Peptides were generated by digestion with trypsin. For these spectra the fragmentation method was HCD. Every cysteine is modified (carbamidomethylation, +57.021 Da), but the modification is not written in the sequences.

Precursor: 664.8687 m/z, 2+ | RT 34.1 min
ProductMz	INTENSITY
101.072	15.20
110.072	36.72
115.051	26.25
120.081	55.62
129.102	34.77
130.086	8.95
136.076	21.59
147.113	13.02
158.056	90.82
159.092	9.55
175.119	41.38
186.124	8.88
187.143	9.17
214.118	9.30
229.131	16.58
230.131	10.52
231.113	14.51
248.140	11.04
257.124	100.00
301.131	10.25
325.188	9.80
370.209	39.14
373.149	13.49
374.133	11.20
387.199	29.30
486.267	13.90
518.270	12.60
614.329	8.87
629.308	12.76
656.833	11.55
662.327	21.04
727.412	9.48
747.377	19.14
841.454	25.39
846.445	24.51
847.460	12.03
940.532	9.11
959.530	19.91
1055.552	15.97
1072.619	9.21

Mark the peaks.
- 147.11: y1
- 518.27: y4
- 747.38: y6
- 846.45: y7
- 959.53: y8
- 1072.62: y9
- 158.06: b1
- 257.12: b2
- 370.21: b3
- 129.10: y1-H2O
- 130.09: y1-NH3
- 629.31: y5-NH3
- 229.13: a2
- 301.13: int. HY
- 101.07: imm Q
- 110.07: imm H
- 136.08: imm Y

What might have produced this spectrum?
[+43.0058]-NVLLVTQHYAK [0.99]
Looks chimeric with: QFDVNLQVPDR/2 at m/z 665.84, with y1 175.12, y3 387.20, y4 486.27, y5 614.33, y6 727.41, y7 841.45, y9 1055.55